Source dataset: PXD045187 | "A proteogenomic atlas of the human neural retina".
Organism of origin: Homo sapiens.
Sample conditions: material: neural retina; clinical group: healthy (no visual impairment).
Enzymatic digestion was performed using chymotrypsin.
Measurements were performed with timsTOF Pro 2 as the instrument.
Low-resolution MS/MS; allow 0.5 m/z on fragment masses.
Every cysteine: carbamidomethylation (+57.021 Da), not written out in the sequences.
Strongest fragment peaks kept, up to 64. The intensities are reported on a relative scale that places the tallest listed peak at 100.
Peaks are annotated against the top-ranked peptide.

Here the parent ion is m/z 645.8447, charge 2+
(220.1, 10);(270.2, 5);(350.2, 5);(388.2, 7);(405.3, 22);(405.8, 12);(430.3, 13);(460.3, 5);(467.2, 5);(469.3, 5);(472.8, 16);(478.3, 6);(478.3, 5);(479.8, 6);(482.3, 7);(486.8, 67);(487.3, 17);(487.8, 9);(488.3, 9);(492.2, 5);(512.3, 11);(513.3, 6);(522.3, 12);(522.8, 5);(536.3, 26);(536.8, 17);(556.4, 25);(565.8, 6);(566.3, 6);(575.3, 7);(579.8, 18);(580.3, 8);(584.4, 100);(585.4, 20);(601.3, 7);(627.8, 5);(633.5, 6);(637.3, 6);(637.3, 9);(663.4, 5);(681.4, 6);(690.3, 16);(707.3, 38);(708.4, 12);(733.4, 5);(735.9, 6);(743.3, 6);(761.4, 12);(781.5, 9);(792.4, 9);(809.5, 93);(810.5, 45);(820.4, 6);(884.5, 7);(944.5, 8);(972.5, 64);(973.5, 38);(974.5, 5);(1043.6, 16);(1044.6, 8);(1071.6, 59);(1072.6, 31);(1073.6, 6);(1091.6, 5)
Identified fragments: 220.1 [y2], 482.3 [y4], 707.3 [y6], 820.4 [y7], 584.4 [b5], 681.4 [b6], 809.5 [b7], 405.3 [b7++], 972.5 [b8], 486.8 [b8++], 1071.6 [b9], 536.3 [b9++], 579.8 [b10++], 690.3 [y6-NH3], 566.3 [b5-H2O], 663.4 [b6-H2O], 792.4 [b7-NH3], 556.4 [a5], 781.5 [a7], 944.5 [a8], 1043.6 [a9], 585.4 [b5 M+1], 708.4 [y6 M+1], 810.5 [b7 M+1], 973.5 [b8 M+1], 1072.6 [b9 M+1]
ID: TVRNLPQYVSN (0.99)
Monoisotopic mass: 1289.6728 Da
Explained intensity: 72%
Bonds covered: 7 of 10
From protein: Non-POU domain-containing octamer-binding protein (NONO, Q15233)
Termini: one end was not made by the enzyme
Residues the ladder does not order: T1-N4